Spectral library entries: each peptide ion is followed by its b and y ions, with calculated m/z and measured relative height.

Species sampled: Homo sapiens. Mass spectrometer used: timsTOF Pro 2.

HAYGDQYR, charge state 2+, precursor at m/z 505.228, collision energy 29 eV
209.103(10) (b2)
338.182(12) (y2)
372.167(36) (b3)
429.188(16) (b4)
466.241(43) (y3)
544.215(4) (b5)
581.268(6) (y4)
638.289(31) (y5)
672.274(15) (b6)
801.353(100) (y6)
835.337(6) (b7)
872.390(89) (y7)

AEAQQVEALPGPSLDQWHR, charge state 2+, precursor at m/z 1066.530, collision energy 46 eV
498.257(95) (y3)
626.316(65) (y4)
756.352(51) (b7)
827.389(79) (b8)
940.473(86) (b9)
941.459(9) (y7)
1192.586(100) (y10)
1305.670(79) (y11)
1505.750(68) (y13)

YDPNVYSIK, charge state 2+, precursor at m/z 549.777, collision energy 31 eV
279.098(56) (b2)
510.292(64) (y4)
609.361(24) (y5)
723.404(40) (y6)
820.456(100) (y7)
935.483(57) (y8)

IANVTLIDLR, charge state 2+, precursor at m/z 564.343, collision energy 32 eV
288.203(40) (y2)
299.171(71) (b3)
403.230(38) (y3)
499.287(10) (b5)
516.314(27) (y4)
612.372(32) (b6)
629.398(14) (y5)
730.446(100) (y6)
829.514(15) (y7)
943.557(70) (y8)
1014.594(27) (y9)

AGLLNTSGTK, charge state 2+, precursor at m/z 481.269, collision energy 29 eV
392.214(57) (y4)
469.277(40) (b5)
607.305(47) (y6)
720.389(69) (y7)
833.473(100) (y8)
890.494(33) (y9)

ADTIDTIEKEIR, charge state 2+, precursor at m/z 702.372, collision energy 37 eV
288.119(100) (b3)
288.203(90) (y2)
516.230(41) (b5)
545.341(63) (y4)
617.278(63) (b6)
674.383(29) (y5)
787.467(65) (y6)
888.515(36) (y7)
1003.542(69) (y8)
1229.626(49) (b11)

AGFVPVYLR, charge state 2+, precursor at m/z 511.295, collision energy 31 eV
276.134(13) (b3)
288.203(22) (y2)
451.266(17) (y3)
472.255(14) (b5)
550.335(11) (y4)
647.388(100) (y5)
746.456(32) (y6)
893.524(10) (y7)
950.546(9) (y8)

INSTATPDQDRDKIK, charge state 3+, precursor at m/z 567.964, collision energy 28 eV
487.251(35) (b5)
557.796(57) (y9^2)
643.839(84) (y11^2)
694.362(65) (y12^2)
737.878(100) (y13^2)
794.900(66) (y14^2)
1114.585(58) (y9)

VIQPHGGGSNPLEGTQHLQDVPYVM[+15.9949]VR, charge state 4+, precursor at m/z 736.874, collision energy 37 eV
341.218(69) (b3)
390.707(96) (y6^2)
520.291(44) (y4)
522.765(61) (b11^2)
683.354(44) (y5)
686.856(100) (y11^2)
746.394(25) (b8)
780.407(45) (y6)
829.920(50) (y14^2)
833.426(50) (b9)
879.476(18) (y7)
894.441(86) (y15^2)
947.469(34) (b10)
994.503(50) (y8)
999.509(45) (y17^2)
1033.506(26) (b20^2)
1122.561(51) (y9)
1235.645(45) (y10)